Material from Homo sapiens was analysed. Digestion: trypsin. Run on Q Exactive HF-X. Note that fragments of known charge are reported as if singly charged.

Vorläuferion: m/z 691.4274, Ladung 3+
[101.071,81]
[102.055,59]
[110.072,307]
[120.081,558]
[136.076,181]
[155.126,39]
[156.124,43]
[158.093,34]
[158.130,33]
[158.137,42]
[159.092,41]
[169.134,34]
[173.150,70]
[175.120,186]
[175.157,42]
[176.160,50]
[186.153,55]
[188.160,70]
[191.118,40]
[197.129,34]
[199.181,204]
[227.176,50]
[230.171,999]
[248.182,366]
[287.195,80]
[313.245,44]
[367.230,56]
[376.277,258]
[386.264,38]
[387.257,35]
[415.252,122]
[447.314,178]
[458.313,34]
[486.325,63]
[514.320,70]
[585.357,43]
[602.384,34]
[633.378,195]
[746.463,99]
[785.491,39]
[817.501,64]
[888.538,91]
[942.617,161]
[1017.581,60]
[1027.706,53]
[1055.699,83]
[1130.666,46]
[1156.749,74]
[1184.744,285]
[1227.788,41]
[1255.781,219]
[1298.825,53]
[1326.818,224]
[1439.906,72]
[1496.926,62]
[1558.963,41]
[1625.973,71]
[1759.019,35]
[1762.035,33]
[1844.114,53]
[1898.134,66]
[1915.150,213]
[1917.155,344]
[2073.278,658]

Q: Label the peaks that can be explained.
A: y1 376.277; y2 447.314; y4 633.378; y5 746.463; y6 817.501; y7 888.538; y8 1017.581; y9 1130.666; y11 1558.963; b1 287.195; b2 415.252; b3 514.320; b4 585.357; b5 942.617; b6 1055.699; b7 1184.744; b8 1255.781; b9 1326.818; b10 1439.906; b11 1496.926; b12 1625.973; a2 387.257; a3 486.325; a6 1027.706; a7 1156.749; a8 1227.788; a9 1298.825; immonium Q 101.071; immonium E 102.055; tag ion 230.171

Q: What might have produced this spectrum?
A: [+229.1629]-GQVAK[+229.1629]LEAALGEAK[+229.1629] (very strong, 99%)

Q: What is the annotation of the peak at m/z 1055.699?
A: Peak at m/z 1055.699, assigned b6: the first 6 residues (GQVAKL), charge 1+.

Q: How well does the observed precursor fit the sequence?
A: With a calculated m/z of 691.4276, the error comes to -0.3 ppm.

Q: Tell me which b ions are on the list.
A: b1, b2, b3, b4, b5, b6, b7, b8, b9, b10, b11 and b12.